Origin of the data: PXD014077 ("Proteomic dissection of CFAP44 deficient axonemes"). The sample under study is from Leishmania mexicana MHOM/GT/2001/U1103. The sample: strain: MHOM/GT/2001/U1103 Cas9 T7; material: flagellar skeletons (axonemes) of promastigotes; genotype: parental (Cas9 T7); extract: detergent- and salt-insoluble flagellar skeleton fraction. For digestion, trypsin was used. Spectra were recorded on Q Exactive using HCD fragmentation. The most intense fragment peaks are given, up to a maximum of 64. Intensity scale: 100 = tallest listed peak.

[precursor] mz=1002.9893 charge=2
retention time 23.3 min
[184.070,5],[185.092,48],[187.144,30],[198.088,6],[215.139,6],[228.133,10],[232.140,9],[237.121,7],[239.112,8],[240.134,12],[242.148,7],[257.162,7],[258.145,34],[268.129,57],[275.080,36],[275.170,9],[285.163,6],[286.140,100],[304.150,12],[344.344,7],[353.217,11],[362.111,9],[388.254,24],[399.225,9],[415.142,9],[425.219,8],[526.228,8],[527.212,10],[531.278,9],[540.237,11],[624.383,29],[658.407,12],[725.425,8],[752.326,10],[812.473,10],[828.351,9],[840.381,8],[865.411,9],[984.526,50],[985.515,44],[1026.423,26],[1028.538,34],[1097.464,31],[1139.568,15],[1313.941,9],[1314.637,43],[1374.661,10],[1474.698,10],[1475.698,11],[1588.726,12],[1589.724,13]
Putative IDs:
  TTTINC[+57.0215]SAQTDSTHVIQK (prob. 0.99)
Modified residues: carbamidomethylation on C6
Error: +2.9 ppm
Backbone bonds with an ion: 9 of 17
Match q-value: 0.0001
Organism: Leishmania mexicana
Measured neutral mass: 2003.964 Da
Fragment matches: 185.092 (b2-H2O+) | 257.162 (y2-H2O+) | 258.145 (y2-NH3+) | 275.170 (y2+) | 286.140 (b3-H2O+) | 304.150 (b3+) | 362.111 (internal NC[+57.0215]S) | 388.254 (y3+) | 399.225 (b4-H2O+) | 531.278 (b5+) | 624.383 (y5+) | 725.425 (y6+) | 812.473 (y7+) | 1028.538 (y9+) | 1139.568 (y10-NH3+) | 1474.698 (y13+) | 1475.698 (y13+ isotope) | 1588.726 (y14+) | 1589.724 (y14+ isotope)